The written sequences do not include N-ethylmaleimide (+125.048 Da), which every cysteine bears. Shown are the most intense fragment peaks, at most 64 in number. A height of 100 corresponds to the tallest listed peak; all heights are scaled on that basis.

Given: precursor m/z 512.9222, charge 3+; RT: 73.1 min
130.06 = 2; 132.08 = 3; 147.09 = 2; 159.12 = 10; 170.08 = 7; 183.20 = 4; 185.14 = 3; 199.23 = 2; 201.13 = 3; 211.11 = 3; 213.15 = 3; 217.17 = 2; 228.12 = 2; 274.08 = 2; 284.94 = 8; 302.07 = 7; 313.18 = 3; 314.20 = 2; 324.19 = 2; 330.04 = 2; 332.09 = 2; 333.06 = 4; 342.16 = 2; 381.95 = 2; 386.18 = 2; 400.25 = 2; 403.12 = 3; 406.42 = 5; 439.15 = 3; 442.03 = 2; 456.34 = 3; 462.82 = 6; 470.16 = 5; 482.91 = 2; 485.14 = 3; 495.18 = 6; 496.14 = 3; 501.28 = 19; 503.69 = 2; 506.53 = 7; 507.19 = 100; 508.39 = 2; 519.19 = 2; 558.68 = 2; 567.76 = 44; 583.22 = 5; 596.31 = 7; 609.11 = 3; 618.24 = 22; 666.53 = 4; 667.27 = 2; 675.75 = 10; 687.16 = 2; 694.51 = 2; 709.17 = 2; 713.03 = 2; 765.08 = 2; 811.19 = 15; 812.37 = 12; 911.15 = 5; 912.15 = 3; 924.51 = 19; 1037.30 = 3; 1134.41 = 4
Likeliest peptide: WDTPILCIHGEK (near certain)
Calculated monoisotopic mass: 1535.7443 Da | Precursor error: +0.3 ppm | Matched intensity: 60% | Bonds covered: 8 of 11 | Residues whose order the peaks leave open: P4-I5, G10-K12
What each peak is:
* 159.12 = imm. W
* 302.07 = b2
* 333.06 = y3
* 403.12 = b3
* 462.82 = y7++
* 470.16 = y4
* 507.19 = prec-H2O+++
* 567.76 = y9++
* 583.22 = y5
* 618.24 = y10++
* 675.75 = y11++
* 811.19 = y6
* 924.51 = y7
* 1134.41 = y9

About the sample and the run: Protein cleavage by trypsin. Instrument = Orbitrap Fusion Lumos; fragmentation = HCD. MS2 resolution: low (0.5 m/z tolerance).